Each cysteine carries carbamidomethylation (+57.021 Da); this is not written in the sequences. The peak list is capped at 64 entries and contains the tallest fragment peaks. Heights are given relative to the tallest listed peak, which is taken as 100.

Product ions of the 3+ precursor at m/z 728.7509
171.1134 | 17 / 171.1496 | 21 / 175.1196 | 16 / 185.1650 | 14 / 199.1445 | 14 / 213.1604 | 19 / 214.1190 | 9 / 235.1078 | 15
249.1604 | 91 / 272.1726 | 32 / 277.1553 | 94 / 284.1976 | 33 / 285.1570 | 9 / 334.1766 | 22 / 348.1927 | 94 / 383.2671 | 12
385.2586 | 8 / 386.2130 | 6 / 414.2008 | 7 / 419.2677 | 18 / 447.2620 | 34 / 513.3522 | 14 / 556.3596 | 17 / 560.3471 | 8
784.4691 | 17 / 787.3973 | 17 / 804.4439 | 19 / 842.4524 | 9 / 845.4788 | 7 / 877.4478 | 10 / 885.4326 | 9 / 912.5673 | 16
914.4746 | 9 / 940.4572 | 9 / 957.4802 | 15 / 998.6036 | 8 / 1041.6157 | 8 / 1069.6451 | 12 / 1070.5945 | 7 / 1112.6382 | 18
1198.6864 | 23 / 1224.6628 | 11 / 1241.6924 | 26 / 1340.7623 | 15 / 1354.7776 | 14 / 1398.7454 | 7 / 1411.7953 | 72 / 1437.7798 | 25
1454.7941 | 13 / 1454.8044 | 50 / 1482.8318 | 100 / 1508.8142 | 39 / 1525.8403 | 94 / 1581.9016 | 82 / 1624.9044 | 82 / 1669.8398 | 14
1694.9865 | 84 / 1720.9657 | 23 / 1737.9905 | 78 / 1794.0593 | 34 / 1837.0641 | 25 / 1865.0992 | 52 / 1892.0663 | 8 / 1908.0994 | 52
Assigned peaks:
y1	175.12
y2	272.17
y3	385.26
y4	556.36
y6	784.47
y7	912.57
y8	1041.62
y9	1112.64
y10	1241.69
y11	1340.76
y13	1454.79
y14	1525.84
y15	1624.90
y16	1737.99
y17	1837.06
y18	1908.10
b2	277.16
b3	348.19
b4	447.26
b5	560.35
y10-17	1224.66
y13-17	1437.78
y14-17	1508.81
y15-17^2+	804.44
y16-17	1720.97
a2	249.16
a4	419.27
AV internal	171.11
VL-28 internal	185.17
VL internal	213.16
GGV internal	214.12
YA internal	235.11
AVL internal	284.20
VAGG internal	285.16
YAV internal	334.18
AVLV internal	383.27
Candidate sequences:
1. IYAVLVAGGVEAEKLDK(carb)LPR - 0.85
Theoretical neutral mass: 2183.2314 Da
Precursor error: -0.2 ppm
Observed mass: 2183.231 Da
Residues the ladder does not order: I1-Y2, L15-D16

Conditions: Organism: Enterobacter cloacae. Sample details: strain: ATCC 23355; material: cell lysate; extract: streptavidin enrichment of click-labelled proteins. Protein cleavage by trypsin. Measurements were performed with Q Exactive Plus as the instrument. Fragments with a clear isotope pattern were recalculated as singly charged ions.